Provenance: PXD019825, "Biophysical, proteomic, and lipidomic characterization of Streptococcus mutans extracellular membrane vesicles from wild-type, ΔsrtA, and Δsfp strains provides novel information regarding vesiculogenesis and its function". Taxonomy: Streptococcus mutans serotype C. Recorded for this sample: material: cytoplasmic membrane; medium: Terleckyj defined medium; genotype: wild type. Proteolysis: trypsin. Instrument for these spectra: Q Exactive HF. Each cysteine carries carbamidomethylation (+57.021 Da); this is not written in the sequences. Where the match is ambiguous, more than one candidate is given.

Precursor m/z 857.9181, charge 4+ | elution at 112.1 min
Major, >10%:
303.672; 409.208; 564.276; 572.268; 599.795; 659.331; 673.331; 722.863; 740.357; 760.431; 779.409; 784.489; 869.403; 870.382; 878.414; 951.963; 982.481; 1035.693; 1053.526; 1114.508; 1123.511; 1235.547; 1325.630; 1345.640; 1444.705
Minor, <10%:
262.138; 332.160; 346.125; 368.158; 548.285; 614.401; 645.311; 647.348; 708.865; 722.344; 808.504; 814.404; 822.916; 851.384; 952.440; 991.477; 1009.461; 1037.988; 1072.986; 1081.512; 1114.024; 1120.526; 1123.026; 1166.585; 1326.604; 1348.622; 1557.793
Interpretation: YRIDVLHDDAFVISEEDGSTIALEPAYFDK
Probability correct: 99%
Modifications: none | Mass error: -0.8 ppm | Matched intensity: 75% | Cleavages seen: 20 of 29 | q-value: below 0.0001 | From protein: phosphoenolpyruvate carboxykinase (ATP) (IGS65_001645, A0AAX1K3W5) | Neutral mass: 3427.643 Da | Order not shown by the fragments: Y1-D4, H7-D9, T20-I21, P25-A26, D29-K30
Labelled peaks:
  262.138 y(2)
  332.160 int PAY
  346.125 int SEE
  409.208 y(3)
  548.285 b(4)
  564.276 b(9)^2
  572.268 y(4)
  599.795 b(10)^2
  647.348 b(5)
  673.331 b(11)^2
  722.344 y(6)-H2O
  722.863 b(12)^2
  740.357 y(6)
  760.431 b(6)
  779.409 b(13)^2
  814.404 b(14)-NH3^2
  822.916 b(14)^2
  851.384 y(7)-H2O
  869.403 y(7)
  951.963 b(16)^2
  982.481 y(8)
  1009.461 b(17)^2
  1037.988 b(18)^2
  1053.526 y(9)
  1072.986 b(19)-NH3^2
  1081.512 b(19)^2
  1123.026 b(20)-H2O^2
  1123.511 b(20)-NH3^2
  1326.604 y(24)-NH3^2
  1345.640 b(11)
  1444.705 b(12)
  1557.793 b(13)